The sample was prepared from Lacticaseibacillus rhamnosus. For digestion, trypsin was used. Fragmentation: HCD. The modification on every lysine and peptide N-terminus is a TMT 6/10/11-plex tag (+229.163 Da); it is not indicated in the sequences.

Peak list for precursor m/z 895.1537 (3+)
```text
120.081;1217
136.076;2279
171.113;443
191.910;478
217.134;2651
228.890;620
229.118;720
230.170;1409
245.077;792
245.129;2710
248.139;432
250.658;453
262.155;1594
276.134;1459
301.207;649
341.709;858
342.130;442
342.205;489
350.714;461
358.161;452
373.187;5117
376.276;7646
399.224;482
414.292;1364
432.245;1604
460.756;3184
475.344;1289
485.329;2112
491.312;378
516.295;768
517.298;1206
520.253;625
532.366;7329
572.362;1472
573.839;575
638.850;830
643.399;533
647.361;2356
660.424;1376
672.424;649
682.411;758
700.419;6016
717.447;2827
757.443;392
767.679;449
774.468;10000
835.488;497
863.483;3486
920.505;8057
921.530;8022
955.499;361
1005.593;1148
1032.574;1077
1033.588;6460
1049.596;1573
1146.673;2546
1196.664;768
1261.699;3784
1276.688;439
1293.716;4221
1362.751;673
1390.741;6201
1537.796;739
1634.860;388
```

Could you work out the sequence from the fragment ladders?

A precursor at m/z 895.1537 with charge 3+ means a neutral mass of 2682.439 Da.

y-ion ladder, read starting at the C-terminus, from H2O plus a proton (19.018):
y1 376.276: +357.258 = K(+229.16)
y2 475.344: +99.068 = V
y3 532.366: +57.022 = G
y4 660.424: +128.058 = Q
y5 717.447: +57.023 = G
y6 774.468: +57.021 = G
y7 921.530: +147.062 = F
y8 1049.596: +128.066 = Q
y9 1196.664: +147.068 = F
y10 1293.716: +97.052 = P
y12 1537.796: +244.080 = maybe D + E, or M(+15.99) + P; order not shown
What remains between the final y ion and the whole peptide (MH+)? 1145.65 = an unresolved gap

The b ladder begins at 1.007 (a proton) and is read from the N-terminus:
b1 301.207: +300.200 = A with the terminal +229.16
b2 414.292: +113.085 = L/I
b3 485.329: +71.037 = A
b4 572.362: +87.033 = S
b5 700.419: +128.057 = Q
b6 863.483: +163.064 = Y
b7 920.505: +57.022 = G
b8 1033.588: +113.083 = L/I
b9 1146.673: +113.085 = L/I
b10 1261.699: +115.026 = D
b11 1390.741: +129.042 = E
b13 1634.860: +244.119 = maybe F + P, or L/I + M; order not shown

Assigned peptide ALASQYGLLDEPFQFGGQGVK, theoretical mass 2682.442 Da. Note that the steps do not separate L from I.

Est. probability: 99%
Peak identities:
imm. F: 120.081
imm. Y: 136.076
int(GL): 171.113
int(PF-CO): 217.134
int(LD): 229.118
tag ion: 230.170
int(DE): 245.077
int(PF): 245.129
int(FQ-CO): 248.139
int(FQ): 276.134
b1: 301.207
int(DEP): 342.130
int(LLD): 342.205
y5-NH3^2+: 350.714
int(LDE): 358.161
int(PFQ): 373.187
y1: 376.276
int(GLLD): 399.224
b2: 414.292
y2: 475.344
b3: 485.329
int(PFQF): 520.253
y3: 532.366
b4: 572.362
y10-NH3^2+: 638.850
y4-NH3: 643.399
y10^2+: 647.361
y4: 660.424
a5: 672.424
b5-H2O: 682.411
b5: 700.419
y5: 717.447
y6-NH3: 757.443
y6: 774.468
a6: 835.488
b6: 863.483
b7: 920.505
y7: 921.530
a8: 1005.593
y8-NH3: 1032.574
b8: 1033.588
y8: 1049.596
b9: 1146.673
y9: 1196.664
b10: 1261.699
y10-NH3: 1276.688
y10: 1293.716
a11: 1362.751
b11: 1390.741
y12: 1537.796
b13: 1634.860